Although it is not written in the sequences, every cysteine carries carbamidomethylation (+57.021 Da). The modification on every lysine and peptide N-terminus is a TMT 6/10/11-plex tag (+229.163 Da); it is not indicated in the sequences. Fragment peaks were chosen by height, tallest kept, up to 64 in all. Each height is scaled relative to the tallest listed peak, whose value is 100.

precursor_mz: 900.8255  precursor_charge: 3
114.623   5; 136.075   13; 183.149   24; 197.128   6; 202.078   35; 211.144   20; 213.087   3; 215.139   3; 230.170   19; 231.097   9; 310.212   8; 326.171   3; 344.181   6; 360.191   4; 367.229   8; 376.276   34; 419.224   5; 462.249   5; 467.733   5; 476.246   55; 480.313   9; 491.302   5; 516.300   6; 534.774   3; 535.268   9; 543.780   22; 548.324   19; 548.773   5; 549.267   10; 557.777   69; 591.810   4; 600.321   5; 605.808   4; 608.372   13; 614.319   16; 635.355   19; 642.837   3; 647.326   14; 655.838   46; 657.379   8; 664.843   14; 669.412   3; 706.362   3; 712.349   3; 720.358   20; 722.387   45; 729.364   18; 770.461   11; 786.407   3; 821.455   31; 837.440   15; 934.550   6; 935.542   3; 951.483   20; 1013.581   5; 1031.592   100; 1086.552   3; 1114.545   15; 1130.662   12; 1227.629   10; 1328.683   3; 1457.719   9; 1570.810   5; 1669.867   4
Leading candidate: HLQN[Deamidated]NNYLTEIVPIVSSGDK (0.55) / HLQNN[Deamidated]NYLTEIVPIVSSGDK (0.40)
The doubt is over which residue is modified.
Measured neutral mass: 2699.455 Da
Labelled peaks, assuming the first:
114.623   5 "?"; 136.075   13 "immonium Y"; 183.149   24 "internal PI-CO"; 197.128   6 "internal VP"; 202.078   35 "?"; 211.144   20 "internal PI"; 213.087   3 "internal TE-H2O"; 215.139   3 "internal LT"; 230.170   19 "intact tag"; 231.097   9 "internal TE"; 310.212   8 "internal IVP"; 326.171   3 "internal LTE-H2O"; 344.181   6 "internal LTE"; 360.191   4 "?"; 367.229   8 "b1"; 376.276   34 "y1"; 419.224   5 "b5^2"; 462.249   5 "?"; 467.733   5 "b6-NH3^2"; 476.246   55 "b6^2"; 480.313   9 "b2"; 491.302   5 "y2"; 516.300   6 "y8^2"; 534.774   3 "?"; 535.268   9 "?"; 543.780   22 "?"; 548.324   19 "y3"; 548.773   5 "b7-H2O^2"; 549.267   10 "b7-NH3^2"; 557.777   69 "b7^2"; 591.810   4 "?"; 600.321   5 "?"; 605.808   4 "b8-NH3^2"; 608.372   13 "b3"; 614.319   16 "b8^2"; 635.355   19 "y4"; 642.837   3 "?"; 647.326   14 "?"; 655.838   46 "b9-H2O^2"; 657.379   8 "?"; 664.843   14 "b9^2"; 669.412   3 "?"; 706.362   3 "?"; 712.349   3 "?"; 720.358   20 "b10-H2O^2"; 722.387   45 "y5"; 729.364   18 "b10^2"; 770.461   11 "?"; 786.407   3 "?"; 821.455   31 "y6"; 837.440   15 "b5"; 934.550   6 "?"; 935.542   3 "?"; 951.483   20 "b6"; 1013.581   5 "y8-H2O"; 1031.592   100 "y8"; 1086.552   3 "a7"; 1114.545   15 "b7"; 1130.662   12 "y9"; 1227.629   10 "b8"; 1328.683   3 "b9"; 1457.719   9 "b10"; 1570.810   5 "b11"; 1669.867   4 "b12"

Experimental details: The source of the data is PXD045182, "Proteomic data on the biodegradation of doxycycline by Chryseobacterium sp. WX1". The specimen is from Chryseobacterium sp. P567. Sample conditions: strain: WX1; material: cells; time: 24 h; medium: doxycycline degradation medium. The peptides result from digestion with trypsin. Mass spectrometer Orbitrap Exploris 480, fragmentation HCD.